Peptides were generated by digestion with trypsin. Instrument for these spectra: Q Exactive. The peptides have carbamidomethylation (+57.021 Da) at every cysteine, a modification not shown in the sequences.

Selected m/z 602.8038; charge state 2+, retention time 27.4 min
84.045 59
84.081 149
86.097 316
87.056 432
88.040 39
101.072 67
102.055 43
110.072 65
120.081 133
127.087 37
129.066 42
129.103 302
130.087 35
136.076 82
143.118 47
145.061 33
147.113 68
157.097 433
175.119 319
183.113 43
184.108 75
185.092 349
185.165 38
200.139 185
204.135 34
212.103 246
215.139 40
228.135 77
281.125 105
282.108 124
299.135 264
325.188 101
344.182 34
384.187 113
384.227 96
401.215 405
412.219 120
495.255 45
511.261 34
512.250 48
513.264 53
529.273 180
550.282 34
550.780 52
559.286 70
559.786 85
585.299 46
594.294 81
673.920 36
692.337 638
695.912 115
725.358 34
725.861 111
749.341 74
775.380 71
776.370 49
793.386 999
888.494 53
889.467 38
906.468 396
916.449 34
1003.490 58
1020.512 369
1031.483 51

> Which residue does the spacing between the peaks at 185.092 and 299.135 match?
The spacing of 114.043 matches asparagine (N), whose residue mass is 114.043.

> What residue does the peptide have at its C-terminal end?
It is arginine (R).

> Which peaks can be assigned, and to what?
84.045 (imm(E-18)) | 86.097 (imm(L/I)) | 87.056 (imm(N)) | 101.072 (imm(Q)) | 102.055 (imm(E)) | 136.076 (imm(Y)) | 157.097 (a2) | 175.119 (y1) | 184.108 (internal-PN-28) | 185.092 (b2) | 200.139 (internal-NL-28) | 212.103 (internal-PN) | 215.139 (internal-LT) | 228.135 (internal-NL) | 281.125 (b3-18) | 282.108 (b3-17) | 299.135 (b3) | 325.188 (internal-PNL) | 384.187 (y3-17) | 384.227 (a4) | 401.215 (y3) | 412.219 (b4) | 495.255 (b5-18) | 511.261 (y4-18) | 512.250 (y4-17) | 513.264 (b5) | 529.273 (y4) | 550.282 (y9-18^2+) | 559.286 (y9^2+) | 559.786 (y9^2+ M+1) | 594.294 (precursor-17^2+) | 692.337 (y5) | 775.380 (y6-18) | 793.386 (y6) | 906.468 (y7) | 1003.490 (y8-17) | 1020.512 (y8)

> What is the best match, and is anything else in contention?
SPNLTYQPER
Posterior probability: 99%